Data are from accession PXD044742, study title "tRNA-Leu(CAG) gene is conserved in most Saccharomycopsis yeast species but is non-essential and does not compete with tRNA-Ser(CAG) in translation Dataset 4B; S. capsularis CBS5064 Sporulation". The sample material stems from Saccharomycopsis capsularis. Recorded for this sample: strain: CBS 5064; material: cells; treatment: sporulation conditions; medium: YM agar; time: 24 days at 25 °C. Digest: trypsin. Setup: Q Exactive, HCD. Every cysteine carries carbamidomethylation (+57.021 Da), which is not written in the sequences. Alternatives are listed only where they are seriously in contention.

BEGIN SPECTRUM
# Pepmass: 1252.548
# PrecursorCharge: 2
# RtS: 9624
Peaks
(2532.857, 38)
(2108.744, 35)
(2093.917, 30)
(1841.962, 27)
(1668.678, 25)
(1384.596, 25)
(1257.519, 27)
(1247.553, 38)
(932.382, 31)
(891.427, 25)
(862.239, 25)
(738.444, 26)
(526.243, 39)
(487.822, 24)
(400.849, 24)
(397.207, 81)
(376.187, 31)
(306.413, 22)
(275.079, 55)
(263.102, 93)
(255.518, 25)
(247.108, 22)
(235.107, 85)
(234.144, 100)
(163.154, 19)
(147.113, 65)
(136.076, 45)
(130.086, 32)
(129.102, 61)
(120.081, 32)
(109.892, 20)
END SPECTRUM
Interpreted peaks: 234.144 -> y2 | 263.102 -> b2 | 235.107 -> a2 | 397.207 -> y3 | 147.113 -> y1 | 129.102 -> y1-H2O | 275.079 -> internal-CN | 136.076 -> Y immonium | 526.243 -> y4 | 1247.553 -> y10 | 130.086 -> y1-NH3 | 120.081 -> F immonium | 376.187 -> b3
Proposed peptides:
1. DFICNWLGNHGWSDYLEYSK (confidence 0.90)
Molecular formula: C115H154N28O34S
Theoretical neutral mass: 2503.0903 Da
Intensity explained: 62%
Backbone bonds with an ion: 7 of 19
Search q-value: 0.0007
From protein: Carboxypeptidase (DASC09_019470, A0AAV5QJ30)
Order not fixed by the main ion series: D1-F2, C4-H10, G11-L16